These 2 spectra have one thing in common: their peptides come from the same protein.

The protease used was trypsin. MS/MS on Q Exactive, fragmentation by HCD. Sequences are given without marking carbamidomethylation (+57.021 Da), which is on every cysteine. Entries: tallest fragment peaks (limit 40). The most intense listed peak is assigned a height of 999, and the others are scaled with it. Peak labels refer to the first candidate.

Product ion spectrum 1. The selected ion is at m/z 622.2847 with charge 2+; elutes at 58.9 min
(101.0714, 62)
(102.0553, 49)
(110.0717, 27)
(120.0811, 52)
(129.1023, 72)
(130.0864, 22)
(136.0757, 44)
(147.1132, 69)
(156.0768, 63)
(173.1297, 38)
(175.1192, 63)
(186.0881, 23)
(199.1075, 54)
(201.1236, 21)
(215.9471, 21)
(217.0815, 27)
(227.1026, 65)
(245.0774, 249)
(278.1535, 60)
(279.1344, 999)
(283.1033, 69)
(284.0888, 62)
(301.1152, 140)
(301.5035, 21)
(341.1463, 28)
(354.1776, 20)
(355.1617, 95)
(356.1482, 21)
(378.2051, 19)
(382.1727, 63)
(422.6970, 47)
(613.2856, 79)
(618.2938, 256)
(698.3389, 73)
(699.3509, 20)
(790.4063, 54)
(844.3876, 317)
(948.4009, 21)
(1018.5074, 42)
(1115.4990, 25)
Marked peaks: y1 +K 147.1132, y2 +M 278.1535, y5 +PQD 618.2938, y7 +PE 844.3876, y7++ 422.6970, y10 +GDV 1115.4990, b2 +QG 186.0881, b3 +D 301.1152, y1-H2O 129.1023, y1-NH3 130.0864, b3-H2O 283.1033, b3-NH3 284.0888, b4-H2O 382.1727, b9-H2O 948.4009, a1 101.0714, parent-H2O++ 613.2856, int(PQD) 341.1463, int(EPQ) 355.1617, E immonium 102.0553
Likeliest peptide: QGDVPEPQDMK
Estimated probability: 99%

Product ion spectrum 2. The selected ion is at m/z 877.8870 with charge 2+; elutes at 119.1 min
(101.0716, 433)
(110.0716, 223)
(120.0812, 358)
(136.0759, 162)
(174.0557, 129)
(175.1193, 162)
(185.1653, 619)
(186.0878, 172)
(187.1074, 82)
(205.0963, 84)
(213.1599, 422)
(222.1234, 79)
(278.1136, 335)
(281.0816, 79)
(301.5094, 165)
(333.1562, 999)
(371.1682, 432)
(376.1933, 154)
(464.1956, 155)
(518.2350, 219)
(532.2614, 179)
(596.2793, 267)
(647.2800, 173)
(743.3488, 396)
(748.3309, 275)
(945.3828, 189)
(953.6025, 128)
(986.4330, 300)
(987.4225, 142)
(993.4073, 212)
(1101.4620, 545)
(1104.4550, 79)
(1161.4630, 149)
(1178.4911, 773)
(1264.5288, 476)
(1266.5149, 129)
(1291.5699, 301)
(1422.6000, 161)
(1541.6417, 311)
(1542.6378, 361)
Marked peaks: y3 +HSQ 371.1682, y4 +F 518.2350, y5 +E 647.2800, y6 +T 748.3309, y8 +NM 993.4073, y10 +GQ 1178.4911, y11 +L 1291.5699, y12 +M 1422.6000, b2 +FG 205.0963, b3 +Q 333.1562, b4 +M 464.1956, y9-NH3 1104.4550, y10-NH3 1161.4630, int(GQ) 186.0878, Q immonium 101.0716, H immonium 110.0716, F immonium 120.0812
Likeliest peptide: FGQMLGQNMTEFHSQ
Estimated probability: 99%

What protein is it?
Dynein heavy chain, cytosolic (DYNC1H1, F1NKL4, Gallus gallus).